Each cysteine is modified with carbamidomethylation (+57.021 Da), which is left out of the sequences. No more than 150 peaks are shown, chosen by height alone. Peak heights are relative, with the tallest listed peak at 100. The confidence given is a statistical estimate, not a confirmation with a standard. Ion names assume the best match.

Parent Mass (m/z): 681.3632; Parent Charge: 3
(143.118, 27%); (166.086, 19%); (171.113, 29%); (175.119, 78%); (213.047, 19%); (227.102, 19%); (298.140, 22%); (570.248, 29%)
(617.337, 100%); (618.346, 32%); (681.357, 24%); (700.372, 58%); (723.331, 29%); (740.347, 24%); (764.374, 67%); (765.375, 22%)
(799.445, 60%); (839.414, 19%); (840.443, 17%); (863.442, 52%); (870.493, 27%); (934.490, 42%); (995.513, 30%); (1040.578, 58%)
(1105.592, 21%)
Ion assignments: internal-IG-CO = 143.118, internal-IG = 171.113, y1 = 175.119, b2 = 227.102, b3 = 298.140, b6 = 570.248, y6 = 617.337, y6 isotope = 618.346, parent+++ = 681.357, y7-CH4SO = 700.372, b8-NH3 = 723.331, b8 = 740.347, y7 = 764.374, y7 isotope = 765.375, y8-CH4SO = 799.445, b9 = 839.414, y8 = 863.442, y9 = 934.490, b11 = 995.513, y11-CH4SO = 1040.578
Top candidate: PEASANIGVVGLAVM[+15.9949]GSNLAR - almost certain
Calculated mass: 2041.0626 Da
Explained intensity: 89%
Backbone bonds with an ion: 11 of 20
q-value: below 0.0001
Order not shown by the fragments: P1-E2, S4-N6, I7-G8, V10-G11, G16-A20

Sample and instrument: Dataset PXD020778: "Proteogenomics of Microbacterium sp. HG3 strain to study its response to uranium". Sample: Microbacterium sp. Proteins were proteolysed with trypsin. What were the spectra measured on? Q Exactive HF.